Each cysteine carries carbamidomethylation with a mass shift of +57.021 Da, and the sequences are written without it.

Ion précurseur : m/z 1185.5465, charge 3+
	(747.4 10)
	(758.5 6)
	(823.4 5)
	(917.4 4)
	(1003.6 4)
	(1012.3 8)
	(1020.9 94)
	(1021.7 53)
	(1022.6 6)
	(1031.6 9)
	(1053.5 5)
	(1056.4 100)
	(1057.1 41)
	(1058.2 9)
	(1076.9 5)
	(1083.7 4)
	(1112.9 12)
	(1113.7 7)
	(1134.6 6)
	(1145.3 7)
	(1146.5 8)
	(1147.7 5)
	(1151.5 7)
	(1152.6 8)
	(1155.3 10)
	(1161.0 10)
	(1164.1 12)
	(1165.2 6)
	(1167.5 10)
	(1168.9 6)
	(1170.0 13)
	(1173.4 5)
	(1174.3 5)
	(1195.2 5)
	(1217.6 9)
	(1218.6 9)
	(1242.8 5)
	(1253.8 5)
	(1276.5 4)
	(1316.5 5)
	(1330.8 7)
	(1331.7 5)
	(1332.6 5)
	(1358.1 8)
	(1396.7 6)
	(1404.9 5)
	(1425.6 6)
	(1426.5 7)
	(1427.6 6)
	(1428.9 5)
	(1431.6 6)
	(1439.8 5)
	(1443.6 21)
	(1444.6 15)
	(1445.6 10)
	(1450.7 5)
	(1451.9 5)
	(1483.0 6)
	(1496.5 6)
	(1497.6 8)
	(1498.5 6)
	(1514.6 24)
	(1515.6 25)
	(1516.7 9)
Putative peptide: CKM[Oxidation]NEDTGTDYLAPWQLAQVADGGGIGVVEESK
Assignment confidence: probable
Alternative assignments: n/a
PTMs: oxidation on M3
Error: -4.6 ppm
Explained intensity: 43%
Backbone bonds with an ion: 9 of 32
Taxon: Mus musculus
Residues whose order the peaks leave open: C1-T7, G8-T9, D10-Y11, L12-A13, P14-V20, G25-I26, G27-K33
Annotated peaks:
* 747.4 = y7
* 917.4 = y9 +GI
* 1031.6 = y11 +GG
* 1146.5 = y12 +D
* 1217.6 = y13 +A
* 1112.9 = y22²⁺
* 1330.8 = y26²⁺
* 1053.5 = b9
* 1515.6 = b13
* 1170.0 = b20²⁺
* 1426.5 = b12-H2O
* 1497.6 = b13-H2O
* 1020.9 = y20²⁺ or b17²⁺
* 1056.4 = y21²⁺ or b18²⁺
* 1498.5 = b13-H2O+i
* 1516.7 = b13+i

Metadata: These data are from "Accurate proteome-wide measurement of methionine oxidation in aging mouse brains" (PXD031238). The biological source of the sample is Mus musculus. Sample conditions: strain: C57BL/6; material: brain cortex. Digestion of the proteins employed trypsin. Measured on Orbitrap Fusion Lumos (CID). Expect fragment mass errors of up to 0.5 m/z.